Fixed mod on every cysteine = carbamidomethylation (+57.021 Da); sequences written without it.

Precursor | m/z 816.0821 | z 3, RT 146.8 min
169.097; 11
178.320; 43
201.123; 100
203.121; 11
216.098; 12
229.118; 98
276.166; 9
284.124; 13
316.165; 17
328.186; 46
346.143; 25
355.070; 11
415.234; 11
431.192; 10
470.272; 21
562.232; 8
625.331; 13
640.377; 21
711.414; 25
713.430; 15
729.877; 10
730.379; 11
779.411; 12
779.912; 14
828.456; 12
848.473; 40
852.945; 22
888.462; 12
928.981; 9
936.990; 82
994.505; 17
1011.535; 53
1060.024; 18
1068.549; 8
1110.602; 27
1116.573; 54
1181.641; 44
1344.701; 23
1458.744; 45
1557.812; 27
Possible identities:
- DIVMDPAFVNYAVYHAGLPTPR | 99%
Mods: none
Molecular formula: C113H168N28O31S
Calculated monoisotopic mass: 2445.2151 Da
Precursor error: +3.8 ppm
Intensity explained: 81%
Cleavages seen: 16 of 21
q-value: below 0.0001
Observed mass: 2445.224 Da
Annotation:
internal-PA: 169.097
a2: 201.123
b2: 229.118
internal-DPA: 284.124
internal-PAF: 316.165
b3: 328.186
internal-VMD: 346.143
internal-PAFV: 415.234
internal-DPAF: 431.192
y4: 470.272
y6: 640.377
y7: 711.414
y13^2: 729.877
y13^2 M+1: 730.379
y14^2: 779.411
y14^2 M+1: 779.912
y8: 848.473
y15^2: 852.945
y16^2: 888.462
y17^2: 936.990
y18^2: 994.505
y9: 1011.535
y19^2: 1060.024
y10: 1110.602
y11: 1181.641
y12: 1344.701
y13: 1458.744
y14: 1557.812

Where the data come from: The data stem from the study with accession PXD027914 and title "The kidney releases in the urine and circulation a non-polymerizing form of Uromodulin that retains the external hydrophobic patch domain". Sample details: organism: Homo sapiens; method: Orbitrap Fusion Lumos, trypsin digest, EThcD. For digestion, trypsin was used. Fragment ions were generated by HCD.